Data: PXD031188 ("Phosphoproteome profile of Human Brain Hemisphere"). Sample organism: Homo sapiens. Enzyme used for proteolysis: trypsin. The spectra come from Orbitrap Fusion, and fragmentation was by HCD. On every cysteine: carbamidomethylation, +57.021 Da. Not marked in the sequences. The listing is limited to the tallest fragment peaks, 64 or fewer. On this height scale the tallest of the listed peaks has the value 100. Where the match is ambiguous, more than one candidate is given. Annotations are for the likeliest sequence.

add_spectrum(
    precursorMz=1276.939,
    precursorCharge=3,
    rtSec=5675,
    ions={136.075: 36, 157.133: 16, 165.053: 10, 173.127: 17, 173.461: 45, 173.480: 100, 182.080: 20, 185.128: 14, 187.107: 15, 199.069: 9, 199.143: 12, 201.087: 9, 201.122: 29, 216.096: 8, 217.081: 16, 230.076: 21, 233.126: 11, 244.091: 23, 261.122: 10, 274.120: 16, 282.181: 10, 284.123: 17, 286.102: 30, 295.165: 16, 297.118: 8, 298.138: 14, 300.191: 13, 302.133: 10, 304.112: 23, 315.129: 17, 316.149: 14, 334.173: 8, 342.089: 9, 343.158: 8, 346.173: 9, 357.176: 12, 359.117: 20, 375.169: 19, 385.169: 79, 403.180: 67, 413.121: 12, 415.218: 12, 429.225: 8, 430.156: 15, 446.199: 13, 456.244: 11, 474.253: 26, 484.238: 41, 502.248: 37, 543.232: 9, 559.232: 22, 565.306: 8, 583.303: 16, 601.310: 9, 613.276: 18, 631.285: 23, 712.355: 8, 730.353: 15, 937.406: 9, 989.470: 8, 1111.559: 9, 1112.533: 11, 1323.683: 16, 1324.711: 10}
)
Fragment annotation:
136.075  imm(Y)
182.080  y1
187.107  b2
282.181  internal TVV-H2O
284.123  b3-H2O
286.102  internal SDT-H2O
295.165  y2
297.118  internal NEA-H2O
298.138  internal DTV-H2O
300.191  internal TVV
302.133  b3
304.112  internal SDT
315.129  internal NEA
316.149  internal DTV
343.158  internal VEN
359.117  internal DNE
385.169  b4-H2O
403.180  b4
415.218  internal DTVV
430.156  internal DNEA
446.199  internal PYNA
456.244  internal LVEN
474.253  a5
484.238  b5-H2O
502.248  b5
583.303  b6-H2O
601.310  b6
730.353  b7
Putative peptide: VSDTVVEPYNATLSVHQLVENTDETYSIDNEALY (prob. 0.60); alternatively something unlisted (prob. 0.40)